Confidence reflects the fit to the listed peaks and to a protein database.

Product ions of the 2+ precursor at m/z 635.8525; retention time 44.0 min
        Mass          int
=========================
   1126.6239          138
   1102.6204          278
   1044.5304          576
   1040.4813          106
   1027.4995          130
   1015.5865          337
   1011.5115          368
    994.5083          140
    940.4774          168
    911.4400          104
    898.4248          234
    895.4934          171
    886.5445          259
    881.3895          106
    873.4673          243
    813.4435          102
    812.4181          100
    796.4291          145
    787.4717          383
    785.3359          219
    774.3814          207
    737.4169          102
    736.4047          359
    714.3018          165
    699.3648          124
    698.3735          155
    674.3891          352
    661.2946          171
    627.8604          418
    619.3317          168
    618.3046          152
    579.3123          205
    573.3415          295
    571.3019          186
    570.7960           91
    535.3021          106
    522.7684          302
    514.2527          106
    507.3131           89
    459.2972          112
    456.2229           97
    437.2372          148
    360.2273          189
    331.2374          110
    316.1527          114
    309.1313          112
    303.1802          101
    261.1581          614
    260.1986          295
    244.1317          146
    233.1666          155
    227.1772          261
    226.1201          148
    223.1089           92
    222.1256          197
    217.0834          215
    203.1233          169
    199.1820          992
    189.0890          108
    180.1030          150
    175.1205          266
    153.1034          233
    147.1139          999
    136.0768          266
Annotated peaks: y1 +K (147.1139); y2 +L (260.1986); y3 +A (331.2374); y4 +Q (459.2972); y5 +N (573.3415); y6 +Y (736.4047); y7 +H (873.4673); y7++ (437.2372); y9 +GN (1044.5304); y9++ (522.7684); y10++ +I (579.3123); b2 +LI (227.1772); b5 +GNH (535.3021); b6 +Y (698.3735); b7 +N (812.4181); b8 +Q (940.4774); b9 +A (1011.5115); y9-NH3 (1027.4995); y9-NH3++ (514.2527); y10-NH3++ (570.7960); a2 (199.1820); GNH internal (309.1313); imm Y (136.0768)
Best match: LIGNHYNQALK
Reliability: 99%
Modified residues: none
Precursor mass error: +5.9 ppm
Intensity explained: 45%
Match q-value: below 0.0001

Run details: Sample from Bombyx mori. Recorded for this sample: material: whole animal; time: egg, freshly laid (white); stage: egg. Digested with trypsin. Instrument: Orbitrap Exploris 480; fragmentation: HCD.